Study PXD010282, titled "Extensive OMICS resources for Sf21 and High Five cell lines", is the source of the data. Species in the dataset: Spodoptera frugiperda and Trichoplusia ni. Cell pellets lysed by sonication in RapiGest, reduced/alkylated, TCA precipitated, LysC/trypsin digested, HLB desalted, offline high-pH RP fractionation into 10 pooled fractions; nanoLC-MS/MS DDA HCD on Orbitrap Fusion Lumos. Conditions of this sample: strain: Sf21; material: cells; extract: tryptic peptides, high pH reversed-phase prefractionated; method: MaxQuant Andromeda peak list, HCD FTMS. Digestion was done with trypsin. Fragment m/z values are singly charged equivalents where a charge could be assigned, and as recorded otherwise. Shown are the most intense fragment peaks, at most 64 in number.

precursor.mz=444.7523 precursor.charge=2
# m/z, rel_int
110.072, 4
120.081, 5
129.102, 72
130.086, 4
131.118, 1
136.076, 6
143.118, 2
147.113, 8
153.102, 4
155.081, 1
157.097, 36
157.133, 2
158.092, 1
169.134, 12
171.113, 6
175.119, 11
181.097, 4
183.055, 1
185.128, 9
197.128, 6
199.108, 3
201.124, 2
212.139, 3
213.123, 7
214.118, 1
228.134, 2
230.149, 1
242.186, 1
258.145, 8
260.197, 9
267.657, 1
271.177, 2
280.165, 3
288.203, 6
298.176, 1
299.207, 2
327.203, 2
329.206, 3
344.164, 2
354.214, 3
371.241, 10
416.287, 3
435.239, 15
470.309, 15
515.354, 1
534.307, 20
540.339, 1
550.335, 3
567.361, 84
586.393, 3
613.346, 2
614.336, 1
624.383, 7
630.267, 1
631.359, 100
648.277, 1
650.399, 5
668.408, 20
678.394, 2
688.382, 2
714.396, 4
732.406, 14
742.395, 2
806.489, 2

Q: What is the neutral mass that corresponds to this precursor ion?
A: In daltons, 887.490, from (m/z − 1.00728) × 2.

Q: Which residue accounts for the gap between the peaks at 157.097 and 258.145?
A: gap=101.048; residue=threonine (T); residue mass=101.048

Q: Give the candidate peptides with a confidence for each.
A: GVTPVM[+15.9949]LR 99%

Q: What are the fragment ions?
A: a2 = 129.102, b2 = 157.097, y1-17 = 158.092, PV-28 internal = 169.134, TP-28 internal = 171.113, y1 = 175.119, TP-18 internal = 181.097, PV internal = 197.128, TP internal = 199.108, VT internal = 201.124, a3 = 230.149, b3 = 258.145, y4^2 = 267.657, y2-17 = 271.177, VTP-18 internal = 280.165, y2 = 288.203, VTP internal = 298.176, PVM[+15.9949] internal = 344.164, y3-64 = 371.241, y3 = 435.239, y4-64 = 470.309, y4 = 534.307, y5-64 = 567.361, y5-17 = 614.336, y5 = 631.359, y6-64 = 668.408, y6 = 732.406

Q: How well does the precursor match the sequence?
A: Theory gives m/z 444.7522; the error is then +0.2 ppm.

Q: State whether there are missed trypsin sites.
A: None.

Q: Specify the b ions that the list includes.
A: b2 and b3.